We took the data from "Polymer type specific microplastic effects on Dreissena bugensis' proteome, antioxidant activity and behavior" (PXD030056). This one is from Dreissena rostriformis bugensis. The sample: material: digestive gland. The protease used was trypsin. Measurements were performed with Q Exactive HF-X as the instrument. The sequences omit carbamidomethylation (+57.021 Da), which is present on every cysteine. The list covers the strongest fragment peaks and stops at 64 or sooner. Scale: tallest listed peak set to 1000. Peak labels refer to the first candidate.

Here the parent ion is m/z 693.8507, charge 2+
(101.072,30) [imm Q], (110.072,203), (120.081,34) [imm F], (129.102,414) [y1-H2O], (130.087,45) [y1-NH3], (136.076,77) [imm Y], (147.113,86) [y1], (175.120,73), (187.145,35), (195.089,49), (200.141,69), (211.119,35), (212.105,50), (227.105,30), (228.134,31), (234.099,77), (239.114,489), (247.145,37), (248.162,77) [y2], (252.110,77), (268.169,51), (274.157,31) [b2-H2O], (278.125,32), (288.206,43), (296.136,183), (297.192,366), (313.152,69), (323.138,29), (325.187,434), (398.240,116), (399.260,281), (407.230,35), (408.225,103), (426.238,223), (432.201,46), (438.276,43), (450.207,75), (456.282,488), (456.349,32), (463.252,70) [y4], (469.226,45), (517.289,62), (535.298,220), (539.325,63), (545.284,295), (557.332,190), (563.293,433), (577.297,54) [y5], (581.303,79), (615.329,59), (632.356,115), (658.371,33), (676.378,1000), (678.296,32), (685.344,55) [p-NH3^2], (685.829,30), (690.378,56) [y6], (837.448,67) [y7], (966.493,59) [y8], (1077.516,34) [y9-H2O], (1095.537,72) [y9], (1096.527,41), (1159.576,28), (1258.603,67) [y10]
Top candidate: KYEEFLNSQTK - 0.90
Modifications: none; Calculated mass: 1385.6827 Da; Precursor mass error: +3.0 ppm; Share of listed intensity explained: 17%; Backbone bonds with an ion: 9 of 10; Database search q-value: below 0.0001; Residues whose order the peaks leave open: S8-Q9